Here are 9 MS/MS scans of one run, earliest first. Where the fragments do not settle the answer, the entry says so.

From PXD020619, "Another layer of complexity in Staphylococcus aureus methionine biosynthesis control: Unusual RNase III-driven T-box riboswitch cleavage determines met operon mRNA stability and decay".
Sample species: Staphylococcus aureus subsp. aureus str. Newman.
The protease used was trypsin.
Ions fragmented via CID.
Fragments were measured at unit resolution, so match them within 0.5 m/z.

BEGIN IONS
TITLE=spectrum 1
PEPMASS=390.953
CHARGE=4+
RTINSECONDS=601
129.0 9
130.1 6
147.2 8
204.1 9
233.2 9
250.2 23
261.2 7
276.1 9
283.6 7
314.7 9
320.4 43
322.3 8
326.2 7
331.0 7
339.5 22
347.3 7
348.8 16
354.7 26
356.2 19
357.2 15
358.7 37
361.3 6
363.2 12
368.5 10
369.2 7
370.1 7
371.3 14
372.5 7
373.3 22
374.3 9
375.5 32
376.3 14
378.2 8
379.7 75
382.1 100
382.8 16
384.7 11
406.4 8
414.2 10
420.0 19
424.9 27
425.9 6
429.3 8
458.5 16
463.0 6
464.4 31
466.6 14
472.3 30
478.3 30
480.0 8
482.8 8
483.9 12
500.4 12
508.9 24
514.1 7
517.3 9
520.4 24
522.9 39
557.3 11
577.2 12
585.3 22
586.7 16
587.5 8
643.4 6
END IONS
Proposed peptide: [Carbamidomethyl]-LREEQHGHQIEK
Match probability: 0.55
Alternatives: LREE[Carbamidomethyl]QHGHQIEK (0.05); LRE[Carbamidomethyl]EQHGHQIEK (0.05)
Neutral mass: 1559.783 Da
Interpreted peaks, assuming the first: 522.9 [b8++] | 464.4 [y11+++] | 424.9 [y7++] | 585.3 [b4] | 356.2 [y6++] | 276.1 [y2] | 517.3 [y4] | 147.2 [y1] | 643.4 [b10++]

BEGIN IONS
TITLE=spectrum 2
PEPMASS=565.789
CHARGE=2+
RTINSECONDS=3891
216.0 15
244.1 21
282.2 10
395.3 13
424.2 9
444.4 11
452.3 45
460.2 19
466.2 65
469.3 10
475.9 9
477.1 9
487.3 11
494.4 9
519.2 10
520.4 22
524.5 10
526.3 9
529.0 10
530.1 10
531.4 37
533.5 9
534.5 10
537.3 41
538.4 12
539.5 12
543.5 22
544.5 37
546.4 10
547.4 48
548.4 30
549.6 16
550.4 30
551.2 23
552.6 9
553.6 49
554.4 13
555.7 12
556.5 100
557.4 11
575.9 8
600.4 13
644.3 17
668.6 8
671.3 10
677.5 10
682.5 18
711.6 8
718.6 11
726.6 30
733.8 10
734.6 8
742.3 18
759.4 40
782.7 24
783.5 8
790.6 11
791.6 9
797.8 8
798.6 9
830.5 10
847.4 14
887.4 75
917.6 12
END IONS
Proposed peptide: D[Carbamidomethyl]AQDIAELAK
Match probability: 0.25
Alternatives: [Carbamidomethyl]-DAQDIAELAK (0.25)
Neutral mass: 1129.563 Da
Interpreted peaks, assuming the first: 556.5 [precursor-H2O++] | 887.4 [y8] | 759.4 [y7] | 531.4 [y5] | 244.1 [b2] | 460.2 [y4] | 742.3 [y7-NH3] | 644.3 [y6] | 216.0 [a2] | 444.4 [y8++] | 671.3 [b6]

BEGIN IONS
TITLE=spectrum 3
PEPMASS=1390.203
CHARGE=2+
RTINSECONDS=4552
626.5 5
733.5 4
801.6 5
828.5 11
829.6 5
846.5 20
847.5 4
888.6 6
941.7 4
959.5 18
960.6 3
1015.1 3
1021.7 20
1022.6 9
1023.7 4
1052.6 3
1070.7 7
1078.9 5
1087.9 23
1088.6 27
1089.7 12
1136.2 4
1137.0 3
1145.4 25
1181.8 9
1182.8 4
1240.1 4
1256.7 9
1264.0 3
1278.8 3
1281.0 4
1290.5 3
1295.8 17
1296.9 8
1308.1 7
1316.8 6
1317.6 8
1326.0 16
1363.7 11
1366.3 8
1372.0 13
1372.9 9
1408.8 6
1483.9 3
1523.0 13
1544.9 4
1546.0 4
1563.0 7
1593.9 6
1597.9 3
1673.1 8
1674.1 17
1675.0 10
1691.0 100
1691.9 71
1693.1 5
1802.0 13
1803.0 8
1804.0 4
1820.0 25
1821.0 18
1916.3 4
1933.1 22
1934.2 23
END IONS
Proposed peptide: SLSSDDKIIEPANINC[Carbamidomethyl]PGQIVVSGHK at M+1
Match probability: 0.85
Chemical formula: C118H196N34O41S | Neutral mass: 2778.391 Da (M+1 peak)
Interpreted peaks: 1691.0 [y16] | 1691.9 [y16 13C] | 1088.6 [b10] | 1145.4 [y21++] | 1820.0 [y17] | 1087.9 [y20++] | 1934.2 [y18 13C] | 1933.1 [y18] | 846.5 [b8] | 1021.7 [y10] | 959.5 [b9] | 1821.0 [y17 13C] | 1295.8 [y12] | 1802.0 [y17-H2O] | 1523.0 [y14] | 1089.7 [b10 13C] | 828.5 [b8-H2O] | 1022.6 [y10 13C] | 1181.8 [y11] | 1256.7 [b12] | 1296.9 [y12 13C] | 1070.7 [b10-H2O] | 1408.8 [y13] | 1593.9 [y15] | 1316.8 [b25++] | 626.5 [y6] | 941.7 [b9-H2O] | 1182.8 [y11 13C] | 1136.2 [y21-H2O++] | 733.5 [b7] | 847.5 [b8 13C] | 1483.9 [b14] | 960.6 [b9 13C] | 1597.9 [b15] | 1278.8 [y12-NH3]

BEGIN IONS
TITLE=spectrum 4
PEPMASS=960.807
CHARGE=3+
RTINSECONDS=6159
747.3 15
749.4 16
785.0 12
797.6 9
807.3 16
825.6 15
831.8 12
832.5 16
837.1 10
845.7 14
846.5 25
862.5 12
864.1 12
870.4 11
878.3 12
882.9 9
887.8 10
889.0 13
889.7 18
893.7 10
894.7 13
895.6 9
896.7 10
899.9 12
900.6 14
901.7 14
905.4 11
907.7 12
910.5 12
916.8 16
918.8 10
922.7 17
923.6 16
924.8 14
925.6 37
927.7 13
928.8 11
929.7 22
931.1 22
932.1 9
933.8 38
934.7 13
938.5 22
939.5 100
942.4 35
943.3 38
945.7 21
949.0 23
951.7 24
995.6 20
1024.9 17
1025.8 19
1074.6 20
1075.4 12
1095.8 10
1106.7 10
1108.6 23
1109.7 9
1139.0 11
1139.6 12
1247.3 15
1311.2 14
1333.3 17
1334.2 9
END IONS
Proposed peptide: LTGDSEEVHIDDLM[Oxidation]TVITNKYDNLK at M+1
Match probability: 0.90
Chemical formula: C123H199N31O46S | Protein: Proline--tRNA ligase (proS, A6QGG3) | Protein's organism: Staphylococcus aureus | Neutral mass: 2879.399 Da (M+1 peak)
Interpreted peaks: 943.3 [b17++] | 1108.6 [y9] | 995.6 [y8] | 1074.6 [y18++] | 1333.3 [y23++] | 1247.3 [y21++] | 894.7 [y7] | 899.9 [y15++] | 785.0 [y13++] | 837.1 [b15++] | 1109.7 [y9 13C] | 895.6 [y7 13C]

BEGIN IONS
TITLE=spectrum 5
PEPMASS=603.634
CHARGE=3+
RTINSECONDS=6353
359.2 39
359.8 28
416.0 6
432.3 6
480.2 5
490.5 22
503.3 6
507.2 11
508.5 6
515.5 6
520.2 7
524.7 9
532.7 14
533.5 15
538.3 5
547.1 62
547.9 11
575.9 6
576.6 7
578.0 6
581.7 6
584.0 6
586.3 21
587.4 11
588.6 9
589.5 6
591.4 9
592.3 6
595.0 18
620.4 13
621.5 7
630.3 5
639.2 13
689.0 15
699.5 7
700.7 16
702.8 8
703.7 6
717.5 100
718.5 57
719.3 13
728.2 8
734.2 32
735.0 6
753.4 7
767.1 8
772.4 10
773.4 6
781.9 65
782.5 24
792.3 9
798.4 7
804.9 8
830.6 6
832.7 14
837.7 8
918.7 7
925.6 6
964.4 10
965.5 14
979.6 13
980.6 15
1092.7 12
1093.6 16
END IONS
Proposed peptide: KFEWMEQLPLTSN[Deamidated]GK
Match probability: 0.95
Chemical formula: C82H125N19O25S | Protein: D-alanine--D-alanyl carrier protein ligase (dltA, A6QFE3) | Protein's organism: Staphylococcus aureus | Neutral mass: 1807.880 Da
Interpreted peaks: 717.5 [y7] | 547.1 [b8++] | 718.5 [y7 13C] | 359.2 [y7++] | 490.5 [b7++] | 586.3 [b9-H2O++] | 620.4 [y6] | 979.6 [b7] | 1092.7 [b8] | 507.2 [y5] | 591.4 [b4] | 416.0 [y8++] | 830.6 [y8]

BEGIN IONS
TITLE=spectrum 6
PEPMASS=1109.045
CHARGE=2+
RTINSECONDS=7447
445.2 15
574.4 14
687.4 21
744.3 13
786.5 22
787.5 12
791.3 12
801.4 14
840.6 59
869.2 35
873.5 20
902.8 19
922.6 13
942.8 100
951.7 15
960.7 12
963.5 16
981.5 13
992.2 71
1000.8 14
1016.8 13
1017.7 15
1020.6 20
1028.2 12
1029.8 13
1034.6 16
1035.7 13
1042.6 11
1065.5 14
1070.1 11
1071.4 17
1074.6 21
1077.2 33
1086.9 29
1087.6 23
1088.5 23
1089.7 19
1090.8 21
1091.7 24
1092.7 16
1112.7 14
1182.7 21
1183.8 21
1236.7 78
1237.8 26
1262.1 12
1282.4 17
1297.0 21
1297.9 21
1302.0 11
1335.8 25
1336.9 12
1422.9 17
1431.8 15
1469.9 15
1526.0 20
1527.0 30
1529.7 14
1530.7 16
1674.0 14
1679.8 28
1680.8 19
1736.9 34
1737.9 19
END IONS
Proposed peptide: LAIDMM[Oxidation]GGDN[Deamidated]APDIVLEAVQK
Match probability: 0.40
Alternatives: LAIDM[Oxidation]MGGDN[Deamidated]APDIVLEAVQK (0.20)
Neutral mass: 2216.075 Da
Interpreted peaks, assuming the first: 786.5 [y7] | 687.4 [y6] | 1182.7 [y11] | 1297.9 [y12] | 1530.7 [b15] | 445.2 [y4] | 1469.9 [y14] | 1674.0 [y16] | 574.4 [y5] | 960.7 [y18++] | 787.5 [y7 13C]

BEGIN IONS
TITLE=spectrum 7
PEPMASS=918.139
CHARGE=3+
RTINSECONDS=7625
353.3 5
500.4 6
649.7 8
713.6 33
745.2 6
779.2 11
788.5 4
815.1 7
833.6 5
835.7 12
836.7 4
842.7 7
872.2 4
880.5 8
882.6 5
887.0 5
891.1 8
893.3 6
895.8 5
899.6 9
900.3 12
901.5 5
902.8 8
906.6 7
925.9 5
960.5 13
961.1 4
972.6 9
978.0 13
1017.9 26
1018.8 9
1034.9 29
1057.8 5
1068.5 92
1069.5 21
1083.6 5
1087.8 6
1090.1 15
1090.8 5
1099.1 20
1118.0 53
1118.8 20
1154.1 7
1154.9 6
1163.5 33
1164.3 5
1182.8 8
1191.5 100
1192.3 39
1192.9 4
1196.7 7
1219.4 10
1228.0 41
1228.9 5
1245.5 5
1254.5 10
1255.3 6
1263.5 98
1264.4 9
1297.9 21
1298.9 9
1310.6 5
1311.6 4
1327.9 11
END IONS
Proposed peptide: [Carbamidomethyl]-GLAEEQNGVQLMKPIDNLDNLLDR
Match probability: 0.45
Alternatives: GLAEE[Carbamidomethyl]QNGVQLMKPIDNLDNLLDR (0.05)
Neutral mass: 2751.395 Da
Interpreted peaks, assuming the first: 1263.5 [y22++] | 1228.0 [y21++] | 713.6 [y12++] | 1163.5 [y20++] | 1034.9 [y18++] | 1297.9 [y11] | 1099.1 [y19++] | 978.0 [y17++] | 835.7 [y14++] | 779.2 [y13++] | 1327.9 [b12] | 1254.5 [y22-H2O++] | 972.6 [y8] | 1298.9 [y11 13C] | 899.6 [y15++] | 880.5 [y23+++] | 1182.8 [y10-H2O] | 649.7 [y11++] | 1196.7 [b11] | 842.7 [y22+++] | 1087.8 [y9] | 833.6 [b15++] | 1083.6 [b10]

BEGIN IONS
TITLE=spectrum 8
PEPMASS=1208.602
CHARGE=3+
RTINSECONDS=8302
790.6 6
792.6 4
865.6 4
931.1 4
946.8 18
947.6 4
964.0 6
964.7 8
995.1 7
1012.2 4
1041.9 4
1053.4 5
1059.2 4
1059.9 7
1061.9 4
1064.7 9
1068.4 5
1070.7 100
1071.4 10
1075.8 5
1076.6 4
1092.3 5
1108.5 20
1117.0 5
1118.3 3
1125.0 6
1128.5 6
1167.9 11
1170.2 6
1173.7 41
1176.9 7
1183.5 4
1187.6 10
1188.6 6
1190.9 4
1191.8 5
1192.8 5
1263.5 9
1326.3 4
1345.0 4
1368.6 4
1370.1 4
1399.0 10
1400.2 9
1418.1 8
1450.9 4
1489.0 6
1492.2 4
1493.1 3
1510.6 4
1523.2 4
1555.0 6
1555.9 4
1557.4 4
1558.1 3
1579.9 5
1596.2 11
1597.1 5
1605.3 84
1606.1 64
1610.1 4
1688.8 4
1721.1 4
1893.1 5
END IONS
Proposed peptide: DWIPEGEGQ[Deamidated]SLYIRPFVFATEGALGVGASHQYK
Match probability: 0.20
Alternatives: DWIPEGEGQSLYIRPFVFATEGALGVGASHQYK at M+1 (0.05)
Neutral mass: 3622.784 Da
Interpreted peaks, assuming the first: 1070.7 [y30+++] | 1605.3 [y30++] | 1108.5 [y31+++] | 946.8 [y9] | 1187.6 [y12] | 1125.0 [y21++] | 1188.6 [y12 13C] | 790.6 [y7] | 1489.0 [y15] | 1068.4 [y20++] | 947.6 [y9 13C] | 1368.6 [b25++]

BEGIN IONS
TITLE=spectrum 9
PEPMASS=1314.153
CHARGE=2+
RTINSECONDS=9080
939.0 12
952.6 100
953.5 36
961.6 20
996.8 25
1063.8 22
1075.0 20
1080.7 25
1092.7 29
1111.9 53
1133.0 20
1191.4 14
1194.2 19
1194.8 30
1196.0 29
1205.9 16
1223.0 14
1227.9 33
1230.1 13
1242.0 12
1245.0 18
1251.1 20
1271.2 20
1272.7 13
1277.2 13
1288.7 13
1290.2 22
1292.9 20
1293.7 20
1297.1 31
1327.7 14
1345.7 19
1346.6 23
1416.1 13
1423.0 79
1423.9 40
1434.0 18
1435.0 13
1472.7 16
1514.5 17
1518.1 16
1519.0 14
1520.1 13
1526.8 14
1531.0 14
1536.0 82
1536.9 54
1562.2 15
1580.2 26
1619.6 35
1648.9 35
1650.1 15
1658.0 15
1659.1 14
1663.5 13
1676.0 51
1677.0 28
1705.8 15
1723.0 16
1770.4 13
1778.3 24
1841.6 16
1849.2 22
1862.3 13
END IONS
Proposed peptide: EYLPFESLILDLNQP[Oxidation]FDVTETK
Match probability: 0.35
Neutral mass: 2626.291 Da
Interpreted peaks: 952.6 [y8] | 1536.0 [y13] | 1423.0 [y12] | 1536.9 [y13 13C] | 1111.9 [y19++] | 1676.0 [b14] | 1423.9 [y12 13C] | 953.5 [y8 13C] | 1648.9 [y14] | 1194.8 [y10] | 1092.7 [b9] | 1196.0 [y10 13C] | 1677.0 [b14 13C] | 1080.7 [y9] | 1849.2 [y16] | 961.6 [b8-H2O] | 1434.0 [b12] | 1205.9 [b10] | 1658.0 [b14-H2O] | 1650.1 [y14 13C] | 1531.0 [b13-NH3] | 1659.1 [b14-H2O 13C] | 1435.0 [b12 13C]